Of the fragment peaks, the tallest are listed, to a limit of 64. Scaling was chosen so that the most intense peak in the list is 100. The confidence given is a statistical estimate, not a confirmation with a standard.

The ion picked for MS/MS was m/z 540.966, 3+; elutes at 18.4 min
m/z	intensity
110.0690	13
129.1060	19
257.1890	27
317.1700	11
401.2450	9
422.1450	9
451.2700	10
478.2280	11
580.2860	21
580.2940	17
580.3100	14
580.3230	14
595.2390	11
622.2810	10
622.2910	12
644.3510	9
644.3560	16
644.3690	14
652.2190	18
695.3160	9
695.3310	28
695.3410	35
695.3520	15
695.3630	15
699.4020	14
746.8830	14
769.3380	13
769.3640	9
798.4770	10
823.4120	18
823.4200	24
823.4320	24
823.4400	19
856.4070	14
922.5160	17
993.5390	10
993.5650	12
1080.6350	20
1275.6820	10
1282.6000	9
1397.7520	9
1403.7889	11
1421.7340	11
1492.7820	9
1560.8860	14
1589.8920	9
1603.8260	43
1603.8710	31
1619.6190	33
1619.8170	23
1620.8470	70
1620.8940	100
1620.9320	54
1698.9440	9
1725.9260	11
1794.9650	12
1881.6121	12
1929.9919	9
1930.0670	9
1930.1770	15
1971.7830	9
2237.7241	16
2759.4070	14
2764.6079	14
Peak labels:
* 451.2700 = y3 +RLY
* 580.3100 = y4 +E
* 695.3310 = y5 +D
* 823.4320 = y6 +K
* 922.5160 = y7 +V
* 993.5390 = y8 +A
* 1421.7340 = y11 +EWL
* 1492.7820 = y12 +A
* 746.8830 = y12^2+
* 699.4020 = b6
* 798.4770 = b7 +V
* 1275.6820 = y10-NH3
* 1620.8940 = prec
Leading candidate: KAEWLAVKDERLY
Confidence in the match: 90%
Lower-ranked matches: none found
PTMs: none
Formula: C75H117N19O21
Calculated monoisotopic mass: 1619.8671 Da
Share of listed intensity explained: 24%
Protein match: Soluble calcium-activated nucleotidase 1 (CANT1, Q8WVQ1)
Species: Homo sapiens
Neutral mass: 1619.876 Da

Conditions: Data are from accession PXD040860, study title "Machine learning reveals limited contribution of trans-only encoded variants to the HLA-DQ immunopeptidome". This sample is of Homo sapiens origin. HLA-DQ-bound peptides were purified with an HLA-DQ-specific antibody from 16 HLA-homozygous B lymphoblastoid cell lines covering 14 frequent HLA-DQ molecules. The data were used to train and evaluate a peptide presentation predictor and to test whether trans-only HLA-DQ alpha/beta variants contribute to the HLA-DQ immunopeptidome. Each cell line's eluate was fractionated by reversed-phase HPLC, and each fraction was run separately. Recorded for this sample: run type: fraction series; strain: IHW09063; material: HLA-homozygous B lymphoblastoid cells; medium: RPMI with 15% fetal bovine serum and sodium pyruvate; extract: HLA-DQ-bound peptides (SPVL3 antibody affinity eluate); fraction: RP-HPLC fraction 21. Take into account that no protease digestion was applied to these peptides. The data come from TripleTOF 5600.